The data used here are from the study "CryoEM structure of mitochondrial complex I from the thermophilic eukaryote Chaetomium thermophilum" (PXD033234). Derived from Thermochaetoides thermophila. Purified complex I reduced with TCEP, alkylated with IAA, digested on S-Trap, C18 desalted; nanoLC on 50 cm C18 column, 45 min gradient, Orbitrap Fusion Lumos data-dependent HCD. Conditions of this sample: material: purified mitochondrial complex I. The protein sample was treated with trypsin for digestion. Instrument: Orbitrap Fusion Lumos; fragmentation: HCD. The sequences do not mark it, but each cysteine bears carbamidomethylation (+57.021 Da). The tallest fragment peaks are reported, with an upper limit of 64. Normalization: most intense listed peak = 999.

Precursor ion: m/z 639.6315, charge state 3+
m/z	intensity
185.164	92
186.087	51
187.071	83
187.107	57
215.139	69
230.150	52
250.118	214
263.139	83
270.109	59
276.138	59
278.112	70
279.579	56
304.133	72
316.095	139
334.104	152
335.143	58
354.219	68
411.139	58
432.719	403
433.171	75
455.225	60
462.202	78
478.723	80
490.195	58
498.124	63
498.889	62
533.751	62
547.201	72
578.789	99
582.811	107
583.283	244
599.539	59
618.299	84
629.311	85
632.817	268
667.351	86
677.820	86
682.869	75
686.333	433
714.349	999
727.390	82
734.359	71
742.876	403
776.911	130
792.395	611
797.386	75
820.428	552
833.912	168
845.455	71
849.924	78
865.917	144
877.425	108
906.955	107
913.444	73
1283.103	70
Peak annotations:
m/z 432.719: y7++
m/z 533.751: y9++
m/z 583.283: y10++
m/z 632.817: y11++
m/z 714.349: y12++
m/z 792.395: y14++
m/z 865.917: y15++
m/z 187.071: b2
m/z 334.104: b3
m/z 490.195: b5
m/z 833.912: y15-CH4SO++
m/z 270.109: b3-CH4SO
m/z 316.095: b3-H2O
m/z 462.202: a5
m/z 618.299: parent-CH4SO+++
m/z 187.107: VS internal
m/z 263.139: VY internal
m/z 304.133: M(ox)GV internal
Match: GEM(ox)GVYVVSDGSERPYR - fairly confident, 90%
Mods: oxidation on M3
Molecular formula: C81H125N23O29S
Mass error: -0.4 ppm
Matched intensity: 48%
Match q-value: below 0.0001
From protein: NADH-ubiquinone oxidoreductase 49 kDa subunit-like protein (CTHT_0057080, G0SCG0)
Protein's organism: Chaetomium thermophilum
Observed mass: 1915.873 Da